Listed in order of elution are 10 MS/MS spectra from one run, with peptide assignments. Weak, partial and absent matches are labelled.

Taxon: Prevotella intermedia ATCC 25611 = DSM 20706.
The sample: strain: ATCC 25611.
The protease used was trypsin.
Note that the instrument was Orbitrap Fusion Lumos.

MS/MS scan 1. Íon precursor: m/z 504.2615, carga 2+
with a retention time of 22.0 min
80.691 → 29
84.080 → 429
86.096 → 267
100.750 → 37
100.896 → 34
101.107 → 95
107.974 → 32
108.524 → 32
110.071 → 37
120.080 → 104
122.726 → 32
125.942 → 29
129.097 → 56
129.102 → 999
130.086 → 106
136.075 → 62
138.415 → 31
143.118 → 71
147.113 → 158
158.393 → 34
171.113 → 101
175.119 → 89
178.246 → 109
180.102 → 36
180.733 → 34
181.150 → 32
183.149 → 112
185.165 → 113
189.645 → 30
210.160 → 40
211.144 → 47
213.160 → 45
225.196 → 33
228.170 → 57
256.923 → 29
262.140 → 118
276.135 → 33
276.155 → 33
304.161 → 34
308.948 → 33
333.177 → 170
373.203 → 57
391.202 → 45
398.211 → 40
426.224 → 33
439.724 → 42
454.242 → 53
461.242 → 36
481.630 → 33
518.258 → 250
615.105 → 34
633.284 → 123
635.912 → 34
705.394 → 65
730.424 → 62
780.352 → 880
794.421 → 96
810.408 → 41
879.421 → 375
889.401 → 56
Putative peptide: KVFDAE[Methyl]ER, strong or KVFDAEE[Methyl]R, very weak
Localization is not certain.
Formula: C44H70N12O15; Cleavages seen: 6 of 7; Neutral mass: 1006.508 Da
Fragment ions, taking the likeliest candidate: 84.080 -> K-NH3 immonium, 101.107 -> a(1), 120.080 -> F immonium, 175.119 -> y(1), 210.160 -> b(2)-H2O, 211.144 -> b(2)-NH3, 228.170 -> b(2), 304.161 -> y(2), 518.258 -> y(4), 633.284 -> y(5), 780.352 -> y(6), 879.421 -> y(7)

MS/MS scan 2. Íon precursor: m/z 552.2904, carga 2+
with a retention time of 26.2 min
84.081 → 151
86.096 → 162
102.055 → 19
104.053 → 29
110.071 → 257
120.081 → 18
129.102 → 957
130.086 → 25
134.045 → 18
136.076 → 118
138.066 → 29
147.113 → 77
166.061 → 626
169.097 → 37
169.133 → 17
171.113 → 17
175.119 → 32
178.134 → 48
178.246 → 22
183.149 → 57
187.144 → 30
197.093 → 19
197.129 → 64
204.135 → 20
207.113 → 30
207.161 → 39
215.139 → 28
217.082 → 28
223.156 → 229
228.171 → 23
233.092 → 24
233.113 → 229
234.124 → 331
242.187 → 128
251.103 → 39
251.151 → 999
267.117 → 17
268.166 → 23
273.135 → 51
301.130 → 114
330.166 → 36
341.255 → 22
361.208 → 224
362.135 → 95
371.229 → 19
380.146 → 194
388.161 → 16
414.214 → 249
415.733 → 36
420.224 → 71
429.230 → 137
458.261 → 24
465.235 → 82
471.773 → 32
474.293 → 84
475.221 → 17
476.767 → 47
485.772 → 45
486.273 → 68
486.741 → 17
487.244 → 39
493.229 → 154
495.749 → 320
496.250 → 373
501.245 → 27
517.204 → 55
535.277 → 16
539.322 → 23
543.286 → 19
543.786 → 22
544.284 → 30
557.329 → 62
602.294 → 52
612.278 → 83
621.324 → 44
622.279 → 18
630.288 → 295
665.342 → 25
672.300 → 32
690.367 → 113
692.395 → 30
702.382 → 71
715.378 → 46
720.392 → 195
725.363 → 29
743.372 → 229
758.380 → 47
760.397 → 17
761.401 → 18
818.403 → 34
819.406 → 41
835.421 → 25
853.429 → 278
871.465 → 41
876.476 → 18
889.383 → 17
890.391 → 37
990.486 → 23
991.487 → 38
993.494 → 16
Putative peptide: IHYSEIKVD, very strong
Formula: C50H78N12O16; Cleavages seen: 8 of 8; Neutral mass: 1102.566 Da
Fragment ions: 84.081 -> K-NH3 immonium, 86.096 -> L/I immonium, 102.055 -> E immonium, 110.071 -> H immonium, 134.045 -> y(1), 136.076 -> Y immonium, 217.082 -> SE internal, 223.156 -> a(2), 228.171 -> KV internal, 233.092 -> YS-H2O internal, 233.113 -> y(2), 242.187 -> IK internal, 251.103 -> YS internal, 251.151 -> b(2), 273.135 -> HY-CO internal, 301.130 -> HY internal, 330.166 -> SEI internal, 341.255 -> IKV internal, 361.208 -> y(3), 362.135 -> YSE-H2O internal, 371.229 -> EIK internal, 380.146 -> YSE internal, 388.161 -> HYS internal, 414.214 -> b(3), 458.261 -> SEIK internal, 474.293 -> y(4), 476.767 -> b(8)-H2O(2+), 485.772 -> b(8)(2+), 486.741 -> y(8)-H2O(2+), 493.229 -> YSEI internal, 495.749 -> y(8)(2+), 496.250 -> y(8)(2+)+i, 501.245 -> b(4), 517.204 -> HYSE internal, 543.286 -> precursor-H2O(2+), 543.786 -> precursor-H2O(2+)+i, 544.284 -> precursor-H2O(2+)+2i, 602.294 -> a(5), 612.278 -> b(5)-H2O, 630.288 -> b(5), 690.367 -> y(6), 715.378 -> a(6), 725.363 -> b(6)-H2O, 743.372 -> b(6), 835.421 -> y(7)-H2O, 853.429 -> y(7), 871.465 -> b(7), 990.486 -> y(8)

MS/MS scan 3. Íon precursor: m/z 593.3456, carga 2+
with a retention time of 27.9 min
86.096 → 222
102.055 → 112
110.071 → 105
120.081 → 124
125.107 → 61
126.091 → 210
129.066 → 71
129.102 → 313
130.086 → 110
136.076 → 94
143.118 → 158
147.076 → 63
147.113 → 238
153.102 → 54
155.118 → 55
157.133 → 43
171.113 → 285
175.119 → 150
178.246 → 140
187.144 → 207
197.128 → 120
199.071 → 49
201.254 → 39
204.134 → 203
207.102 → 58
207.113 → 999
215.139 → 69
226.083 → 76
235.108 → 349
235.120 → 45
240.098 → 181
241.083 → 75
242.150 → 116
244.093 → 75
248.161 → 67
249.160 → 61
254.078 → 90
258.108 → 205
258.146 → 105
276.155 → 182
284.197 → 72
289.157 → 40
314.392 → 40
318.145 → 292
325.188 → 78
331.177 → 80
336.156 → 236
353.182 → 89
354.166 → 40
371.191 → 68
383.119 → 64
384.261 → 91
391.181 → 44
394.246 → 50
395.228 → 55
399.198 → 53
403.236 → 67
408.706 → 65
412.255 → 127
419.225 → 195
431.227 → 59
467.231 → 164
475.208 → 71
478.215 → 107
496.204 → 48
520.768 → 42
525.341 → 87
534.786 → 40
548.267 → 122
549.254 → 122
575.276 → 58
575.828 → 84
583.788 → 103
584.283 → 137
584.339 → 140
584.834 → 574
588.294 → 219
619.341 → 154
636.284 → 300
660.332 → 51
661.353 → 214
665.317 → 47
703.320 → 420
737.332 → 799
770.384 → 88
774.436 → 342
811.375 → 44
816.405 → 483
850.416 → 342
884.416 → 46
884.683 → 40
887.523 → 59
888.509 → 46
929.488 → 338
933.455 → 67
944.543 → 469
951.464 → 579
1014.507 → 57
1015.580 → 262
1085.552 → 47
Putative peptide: [Acetyl]-KAGIILESQGK, strong
Formula: C52H92N14O17; Cleavages seen: 9 of 10; Neutral mass: 1184.677 Da
Fragment ions: 86.096 -> L/I immonium, 102.055 -> E immonium, 129.102 -> y(1)-H2O, 130.086 -> y(1)-NH3, 143.118 -> a(1), 147.113 -> y(1), 171.113 -> b(1), 204.134 -> y(2), 242.150 -> b(2), 284.197 -> GII internal, 331.177 -> y(6)(2+), 384.261 -> a(4), 394.246 -> b(4)-H2O, 395.228 -> b(4)-NH3, 412.255 -> b(4), 419.225 -> y(4), 525.341 -> b(5), 548.267 -> y(5), 584.339 -> precursor-H2O(2+), 584.834 -> precursor-NH3(2+), 661.353 -> y(6), 774.436 -> y(7), 887.523 -> y(8), 944.543 -> y(9), 1015.580 -> y(10)

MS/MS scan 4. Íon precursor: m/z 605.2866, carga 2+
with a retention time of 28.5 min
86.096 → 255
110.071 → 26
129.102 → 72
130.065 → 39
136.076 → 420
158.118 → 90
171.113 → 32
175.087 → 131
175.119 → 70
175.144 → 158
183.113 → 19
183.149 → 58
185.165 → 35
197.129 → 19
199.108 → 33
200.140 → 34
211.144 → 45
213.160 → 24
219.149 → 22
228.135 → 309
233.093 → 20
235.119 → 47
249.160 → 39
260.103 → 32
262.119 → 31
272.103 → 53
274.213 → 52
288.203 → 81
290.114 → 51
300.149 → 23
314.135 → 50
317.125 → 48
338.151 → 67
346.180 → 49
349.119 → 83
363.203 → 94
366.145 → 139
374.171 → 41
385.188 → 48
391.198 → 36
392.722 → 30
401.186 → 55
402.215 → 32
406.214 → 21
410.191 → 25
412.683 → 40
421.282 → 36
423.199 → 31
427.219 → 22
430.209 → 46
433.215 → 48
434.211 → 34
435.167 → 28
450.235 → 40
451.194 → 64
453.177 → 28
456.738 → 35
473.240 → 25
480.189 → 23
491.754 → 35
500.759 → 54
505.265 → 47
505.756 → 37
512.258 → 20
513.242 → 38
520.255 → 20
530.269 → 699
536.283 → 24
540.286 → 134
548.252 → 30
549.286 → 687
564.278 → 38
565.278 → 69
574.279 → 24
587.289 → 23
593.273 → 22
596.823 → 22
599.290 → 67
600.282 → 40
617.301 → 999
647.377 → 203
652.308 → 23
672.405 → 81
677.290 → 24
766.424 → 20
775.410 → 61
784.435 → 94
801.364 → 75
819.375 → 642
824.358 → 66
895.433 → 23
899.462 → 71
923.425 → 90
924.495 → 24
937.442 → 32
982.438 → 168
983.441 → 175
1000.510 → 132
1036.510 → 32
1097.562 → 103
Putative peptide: GGLYW[Oxidation]SPSGNR, strong
Formula: C53H76N16O17; Cleavages seen: 7 of 10; Neutral mass: 1208.559 Da
Fragment ions: 86.096 -> L/I immonium, 136.076 -> Y immonium, 171.113 -> GL internal, 175.119 -> y(1), 200.140 -> a(3), 228.135 -> b(3), 262.119 -> W[Oxidation]S-CO internal, 272.103 -> W[Oxidation]S-H2O internal, 290.114 -> W[Oxidation]S internal, 300.149 -> y(6)-H2O(2+), 338.151 -> YW[Oxidation]-CO internal, 346.180 -> y(3), 363.203 -> a(4), 366.145 -> YW[Oxidation] internal, 391.198 -> b(4), 401.186 -> y(7)-H2O(2+), 410.191 -> y(7)(2+), 433.215 -> y(4), 435.167 -> YW[Oxidation]S-H2O internal, 453.177 -> YW[Oxidation]S internal, 512.258 -> y(5)-H2O, 513.242 -> y(5)-NH3, 530.269 -> y(5), 565.278 -> a(5), 593.273 -> b(5), 599.290 -> y(6)-H2O, 617.301 -> y(6), 801.364 -> y(7)-H2O, 819.375 -> y(7), 982.438 -> y(8), 983.441 -> y(8)+i

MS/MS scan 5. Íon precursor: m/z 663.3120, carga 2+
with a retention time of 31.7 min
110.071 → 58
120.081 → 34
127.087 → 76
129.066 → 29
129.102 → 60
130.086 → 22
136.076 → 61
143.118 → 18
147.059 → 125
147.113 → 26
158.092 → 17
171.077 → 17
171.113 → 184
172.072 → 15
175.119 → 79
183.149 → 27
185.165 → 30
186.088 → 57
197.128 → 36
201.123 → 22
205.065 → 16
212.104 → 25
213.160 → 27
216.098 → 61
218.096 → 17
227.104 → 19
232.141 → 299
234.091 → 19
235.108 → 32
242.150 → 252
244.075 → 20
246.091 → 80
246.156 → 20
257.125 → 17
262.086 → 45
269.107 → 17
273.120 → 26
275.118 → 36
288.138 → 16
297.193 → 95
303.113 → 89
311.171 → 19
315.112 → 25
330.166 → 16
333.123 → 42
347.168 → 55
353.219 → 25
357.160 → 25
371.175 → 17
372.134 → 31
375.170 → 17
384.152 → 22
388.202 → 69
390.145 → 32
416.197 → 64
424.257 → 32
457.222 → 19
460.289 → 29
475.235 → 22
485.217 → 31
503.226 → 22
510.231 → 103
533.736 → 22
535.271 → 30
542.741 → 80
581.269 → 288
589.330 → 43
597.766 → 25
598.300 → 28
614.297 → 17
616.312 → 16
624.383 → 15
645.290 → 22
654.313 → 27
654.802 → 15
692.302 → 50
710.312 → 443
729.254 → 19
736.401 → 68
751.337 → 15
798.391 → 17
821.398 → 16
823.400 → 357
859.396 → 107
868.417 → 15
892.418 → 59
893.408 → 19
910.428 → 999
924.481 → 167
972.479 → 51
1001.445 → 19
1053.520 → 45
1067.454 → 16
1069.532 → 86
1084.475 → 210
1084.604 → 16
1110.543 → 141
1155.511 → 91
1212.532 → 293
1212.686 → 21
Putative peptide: no confident match
Neutral mass: 1324.609 Da

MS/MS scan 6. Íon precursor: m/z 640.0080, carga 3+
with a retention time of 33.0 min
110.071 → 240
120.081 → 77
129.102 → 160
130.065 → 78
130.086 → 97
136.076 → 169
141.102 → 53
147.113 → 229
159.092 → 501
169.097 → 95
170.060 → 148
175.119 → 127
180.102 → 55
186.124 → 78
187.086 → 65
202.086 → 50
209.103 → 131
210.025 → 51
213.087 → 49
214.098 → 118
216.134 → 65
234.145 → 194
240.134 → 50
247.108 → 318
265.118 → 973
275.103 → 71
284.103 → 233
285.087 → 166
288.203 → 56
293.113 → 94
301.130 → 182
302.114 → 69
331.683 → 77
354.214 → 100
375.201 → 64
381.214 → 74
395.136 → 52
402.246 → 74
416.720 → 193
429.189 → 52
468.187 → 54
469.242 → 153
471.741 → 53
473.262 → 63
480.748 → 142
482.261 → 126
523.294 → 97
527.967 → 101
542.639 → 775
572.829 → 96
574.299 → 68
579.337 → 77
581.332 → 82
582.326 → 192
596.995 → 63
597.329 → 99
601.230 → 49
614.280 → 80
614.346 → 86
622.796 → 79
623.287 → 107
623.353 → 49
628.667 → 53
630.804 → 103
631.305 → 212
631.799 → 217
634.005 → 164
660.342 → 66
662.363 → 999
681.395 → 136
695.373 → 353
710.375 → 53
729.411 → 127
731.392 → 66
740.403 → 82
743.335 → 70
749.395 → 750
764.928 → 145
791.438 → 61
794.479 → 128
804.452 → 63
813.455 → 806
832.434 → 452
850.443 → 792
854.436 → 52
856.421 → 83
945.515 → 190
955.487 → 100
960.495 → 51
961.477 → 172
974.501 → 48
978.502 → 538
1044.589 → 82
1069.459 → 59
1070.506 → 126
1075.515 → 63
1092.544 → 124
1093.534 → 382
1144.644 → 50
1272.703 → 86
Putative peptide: EYPAK[Carbamidomethyl]DIVLHNVTFSK, strong
Formula: C88H136N22O26; Cleavages seen: 15 of 15; Neutral mass: 1917.002 Da
Fragment ions: 110.071 -> H immonium, 120.081 -> F immonium, 129.102 -> y(1)-H2O, 130.086 -> y(1)-NH3, 136.076 -> Y immonium, 147.113 -> y(1), 216.134 -> y(2)-H2O, 234.145 -> y(2), 265.118 -> a(2), 275.103 -> b(2)-H2O, 293.113 -> b(2), 354.214 -> PAK[Carbamidomethyl] internal, 381.214 -> y(3), 416.720 -> y(7)(2+), 469.242 -> PAK[Carbamidomethyl]D internal, 473.262 -> y(8)(2+), 482.261 -> y(4), 542.639 -> y(14)(3+), 579.337 -> y(10)(2+), 581.332 -> y(5), 582.326 -> PAK[Carbamidomethyl]DI internal, 596.995 -> y(15)(3+), 597.329 -> y(15)(3+)+i, 634.005 -> precursor-H2O(3+), 660.342 -> b(11)-H2O(2+), 681.395 -> PAK[Carbamidomethyl]DIV internal, 695.373 -> y(6), 729.411 -> y(12)(2+), 743.335 -> b(6)-H2O, 764.928 -> y(13)(2+), 804.452 -> y(14)-H2O(2+), 813.455 -> y(14)(2+), 832.434 -> y(7), 856.421 -> b(7)-H2O, 945.515 -> y(8), 955.487 -> b(8)-H2O, 1044.589 -> y(9), 1272.703 -> y(11)

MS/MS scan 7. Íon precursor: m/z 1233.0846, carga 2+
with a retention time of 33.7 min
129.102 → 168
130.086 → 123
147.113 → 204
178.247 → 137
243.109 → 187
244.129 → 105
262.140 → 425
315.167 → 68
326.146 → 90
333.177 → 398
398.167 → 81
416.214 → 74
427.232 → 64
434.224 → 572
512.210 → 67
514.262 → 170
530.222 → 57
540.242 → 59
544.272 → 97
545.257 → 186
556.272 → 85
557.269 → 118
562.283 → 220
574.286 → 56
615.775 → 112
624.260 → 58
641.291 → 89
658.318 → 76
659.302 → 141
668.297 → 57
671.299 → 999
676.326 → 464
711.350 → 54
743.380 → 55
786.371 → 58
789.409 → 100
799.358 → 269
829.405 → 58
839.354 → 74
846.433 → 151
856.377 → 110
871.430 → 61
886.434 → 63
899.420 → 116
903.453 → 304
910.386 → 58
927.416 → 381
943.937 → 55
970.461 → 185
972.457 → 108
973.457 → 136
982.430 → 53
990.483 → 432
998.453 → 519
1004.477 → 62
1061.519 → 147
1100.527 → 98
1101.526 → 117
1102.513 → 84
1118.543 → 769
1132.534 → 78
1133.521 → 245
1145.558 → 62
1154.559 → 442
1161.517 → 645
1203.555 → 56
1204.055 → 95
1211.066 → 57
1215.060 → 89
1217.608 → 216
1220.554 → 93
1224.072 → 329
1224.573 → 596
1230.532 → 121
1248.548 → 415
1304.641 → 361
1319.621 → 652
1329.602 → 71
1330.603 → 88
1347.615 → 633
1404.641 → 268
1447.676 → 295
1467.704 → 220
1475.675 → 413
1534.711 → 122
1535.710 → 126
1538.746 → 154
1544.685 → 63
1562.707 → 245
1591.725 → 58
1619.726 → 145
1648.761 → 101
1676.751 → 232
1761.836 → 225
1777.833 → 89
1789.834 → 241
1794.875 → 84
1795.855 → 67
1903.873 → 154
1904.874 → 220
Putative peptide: [Acetyl]-DIREDQGAAYSVGASGGLNQTADK, strong
Formula: C101H161N31O41; Cleavages seen: 22 of 23; Neutral mass: 2464.155 Da
Fragment ions: 129.102 -> y(1)-H2O, 130.086 -> y(1)-NH3, 147.113 -> y(1), 243.109 -> NQ internal, 244.129 -> y(2)-H2O, 262.140 -> y(2), 315.167 -> y(3)-H2O, 333.177 -> y(3), 416.214 -> y(4)-H2O, 427.232 -> b(3), 434.224 -> y(4), 514.262 -> IRED internal, 544.272 -> y(5)-H2O, 545.257 -> y(5)-NH3, 556.272 -> b(4), 562.283 -> y(5), 658.318 -> y(6)-H2O, 659.302 -> y(6)-NH3, 671.299 -> b(5), 676.326 -> y(6), 789.409 -> y(7), 799.358 -> b(6), 829.405 -> y(8)-NH3, 839.354 -> b(7)-NH3, 846.433 -> y(8), 856.377 -> b(7), 886.434 -> y(9)-NH3, 899.420 -> a(8), 903.453 -> y(9), 910.386 -> b(8)-NH3, 927.416 -> b(8), 943.937 -> b(19)-NH3(2+), 970.461 -> a(9), 973.457 -> y(10)-NH3, 990.483 -> y(10), 998.453 -> b(9), 1061.519 -> y(11), 1100.527 -> y(12)-H2O, 1101.526 -> y(12)-NH3, 1102.513 -> b(22)(2+), 1118.543 -> y(12), 1133.521 -> a(10), 1145.558 -> y(23)-H2O(2+), 1154.559 -> y(23)(2+), 1161.517 -> b(10), 1217.608 -> y(13), 1220.554 -> a(11), 1224.072 -> precursor-H2O(2+), 1224.573 -> precursor-NH3(2+), 1230.532 -> b(11)-H2O, 1248.548 -> b(11), 1304.641 -> y(14), 1319.621 -> a(12), 1329.602 -> b(12)-H2O, 1330.603 -> b(12)-H2O+i, 1347.615 -> b(12), 1404.641 -> b(13), 1447.676 -> a(14), 1467.704 -> y(15), 1475.675 -> b(14), 1534.711 -> a(15), 1535.710 -> a(15)+i, 1538.746 -> y(16), 1544.685 -> b(15)-H2O, 1562.707 -> b(15), 1591.725 -> a(16), 1619.726 -> b(16), 1648.761 -> a(17), 1676.751 -> b(17), 1761.836 -> a(18), 1777.833 -> y(19)-NH3, 1789.834 -> b(18), 1794.875 -> y(19), 1903.873 -> b(19), 1904.874 -> b(19)+i

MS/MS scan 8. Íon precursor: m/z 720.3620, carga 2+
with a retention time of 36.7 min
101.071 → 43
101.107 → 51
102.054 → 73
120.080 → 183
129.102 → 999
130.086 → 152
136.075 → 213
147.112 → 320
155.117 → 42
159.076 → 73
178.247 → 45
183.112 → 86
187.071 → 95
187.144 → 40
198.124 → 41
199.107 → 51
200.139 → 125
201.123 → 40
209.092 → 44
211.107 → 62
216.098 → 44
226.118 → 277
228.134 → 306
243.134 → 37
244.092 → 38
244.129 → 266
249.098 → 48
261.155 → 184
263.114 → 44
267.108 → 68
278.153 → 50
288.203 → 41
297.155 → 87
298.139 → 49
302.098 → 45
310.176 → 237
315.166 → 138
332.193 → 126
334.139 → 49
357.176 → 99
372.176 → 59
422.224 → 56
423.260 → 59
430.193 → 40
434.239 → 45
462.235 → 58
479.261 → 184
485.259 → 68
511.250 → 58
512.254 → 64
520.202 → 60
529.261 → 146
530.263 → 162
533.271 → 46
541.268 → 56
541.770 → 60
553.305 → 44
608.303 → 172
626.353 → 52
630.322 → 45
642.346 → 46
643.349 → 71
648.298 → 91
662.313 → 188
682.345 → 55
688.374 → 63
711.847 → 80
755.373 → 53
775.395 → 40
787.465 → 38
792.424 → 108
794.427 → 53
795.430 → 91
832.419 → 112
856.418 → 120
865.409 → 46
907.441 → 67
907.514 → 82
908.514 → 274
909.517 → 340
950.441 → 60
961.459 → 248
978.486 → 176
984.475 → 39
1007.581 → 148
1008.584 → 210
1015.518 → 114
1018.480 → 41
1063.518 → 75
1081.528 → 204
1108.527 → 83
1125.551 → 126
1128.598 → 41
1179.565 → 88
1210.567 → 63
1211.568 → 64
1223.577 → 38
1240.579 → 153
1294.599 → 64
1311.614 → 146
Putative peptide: KADFADALEFANK, very strong
Formula: C65H98N16O21; Cleavages seen: 11 of 12; Neutral mass: 1438.709 Da
Fragment ions: 101.107 -> a(1), 102.054 -> E immonium, 120.080 -> F immonium, 129.102 -> y(1)-H2O, 130.086 -> y(1)-NH3, 147.112 -> y(1), 183.112 -> b(2)-NH3, 200.139 -> b(2), 244.129 -> y(2)-NH3, 261.155 -> y(2), 297.155 -> b(3)-H2O, 298.139 -> b(3)-NH3, 315.166 -> b(3), 332.193 -> y(3), 334.139 -> ADF internal, 434.239 -> a(4), 462.235 -> b(4), 479.261 -> y(4), 533.271 -> b(5), 608.303 -> y(5), 648.298 -> b(6), 711.847 -> precursor-NH3(2+), 775.395 -> y(7)-NH3, 792.424 -> y(7), 832.419 -> b(8), 961.459 -> b(9), 978.486 -> y(9), 1108.527 -> b(10), 1125.551 -> y(10), 1179.565 -> b(11), 1240.579 -> y(11), 1294.599 -> y(12)-NH3, 1311.614 -> y(12)

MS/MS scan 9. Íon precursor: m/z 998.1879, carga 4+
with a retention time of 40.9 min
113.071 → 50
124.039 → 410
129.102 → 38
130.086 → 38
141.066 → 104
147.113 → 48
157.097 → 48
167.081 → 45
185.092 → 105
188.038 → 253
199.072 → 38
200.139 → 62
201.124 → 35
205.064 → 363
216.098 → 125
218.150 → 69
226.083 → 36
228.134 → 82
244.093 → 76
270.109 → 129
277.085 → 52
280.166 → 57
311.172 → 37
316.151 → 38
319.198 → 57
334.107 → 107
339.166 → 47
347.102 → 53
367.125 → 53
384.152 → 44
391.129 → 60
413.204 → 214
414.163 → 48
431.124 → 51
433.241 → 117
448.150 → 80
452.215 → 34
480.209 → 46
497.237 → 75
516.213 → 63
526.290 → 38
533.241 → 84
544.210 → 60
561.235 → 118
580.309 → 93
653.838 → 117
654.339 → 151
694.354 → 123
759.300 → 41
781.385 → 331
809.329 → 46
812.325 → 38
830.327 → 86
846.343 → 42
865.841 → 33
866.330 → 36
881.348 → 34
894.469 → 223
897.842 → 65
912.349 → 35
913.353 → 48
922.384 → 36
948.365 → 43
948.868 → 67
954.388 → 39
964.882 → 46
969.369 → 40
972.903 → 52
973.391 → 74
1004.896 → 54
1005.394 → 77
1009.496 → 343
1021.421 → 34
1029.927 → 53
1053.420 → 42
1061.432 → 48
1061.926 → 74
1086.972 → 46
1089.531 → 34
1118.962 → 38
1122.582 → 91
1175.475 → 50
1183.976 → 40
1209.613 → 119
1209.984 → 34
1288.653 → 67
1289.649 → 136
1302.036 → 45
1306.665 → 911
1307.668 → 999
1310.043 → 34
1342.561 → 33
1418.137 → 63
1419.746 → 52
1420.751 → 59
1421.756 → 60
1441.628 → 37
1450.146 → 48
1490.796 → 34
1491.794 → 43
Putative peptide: GM[Oxidation]ENLNTSEVTNMSHMFNHC[Carbamidomethyl]DAFPSIDLSNFNTAK, moderate
Neutral mass: 3988.722 Da
Fragment ions: 129.102 -> y(1)-H2O, 130.086 -> y(1)-NH3, 141.066 -> b(2)-CH4SO, 147.113 -> y(1), 157.097 -> PS-CO internal, 167.081 -> PS-H2O internal, 185.092 -> PS internal, 200.139 -> y(2)-H2O, 201.124 -> y(2)-NH3, 205.064 -> b(2), 216.098 -> NT internal, 218.150 -> y(2), 226.083 -> EN-H2O internal, 228.134 -> NL internal, 244.093 -> EN internal, 270.109 -> b(3)-CH4SO, 277.085 -> M[Oxidation]E internal, 316.151 -> SEV internal, 319.198 -> y(3), 334.107 -> b(3), 339.166 -> y(6)-NH3(2+), 347.102 -> C[Carbamidomethyl]DA internal, 384.152 -> b(4)-CH4SO, 391.129 -> M[Oxidation]EN internal, 413.204 -> PSID internal, 431.124 -> b(4)-NH3, 433.241 -> y(4), 448.150 -> b(4), 497.237 -> b(5)-CH4SO, 526.290 -> PSIDL internal, 533.241 -> a(5), 544.210 -> b(5)-NH3, 561.235 -> b(5), 580.309 -> y(5), 653.838 -> y(12)(2+), 654.339 -> y(12)(2+)+i, 694.354 -> y(6), 759.300 -> b(7)-NH3, 781.385 -> y(7), 846.343 -> b(22)(3+), 894.469 -> y(8), 1009.496 -> y(9), 1122.582 -> y(10), 1209.613 -> y(11), 1288.653 -> y(12)-H2O, 1289.649 -> y(12)-NH3, 1306.665 -> y(12), 1307.668 -> y(12)+i, 1441.628 -> y(25)-NH3(2+), 1450.146 -> y(25)(2+)

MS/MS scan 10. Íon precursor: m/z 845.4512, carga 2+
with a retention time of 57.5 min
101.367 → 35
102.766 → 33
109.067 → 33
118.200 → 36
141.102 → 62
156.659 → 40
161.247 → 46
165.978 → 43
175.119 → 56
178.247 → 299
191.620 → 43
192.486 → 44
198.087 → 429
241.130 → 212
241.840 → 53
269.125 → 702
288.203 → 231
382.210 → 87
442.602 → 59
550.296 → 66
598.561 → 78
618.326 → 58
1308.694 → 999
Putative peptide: [Delta:H(2)C(2)]-NGAIPAYSNLIFDLR, weak
Neutral mass: 1688.888 Da
Fragment ions: 175.119 -> y(1), 198.087 -> b(2), 241.130 -> a(3), 269.125 -> b(3), 288.203 -> y(2), 382.210 -> b(4), 550.296 -> b(6), 1308.694 -> y(11)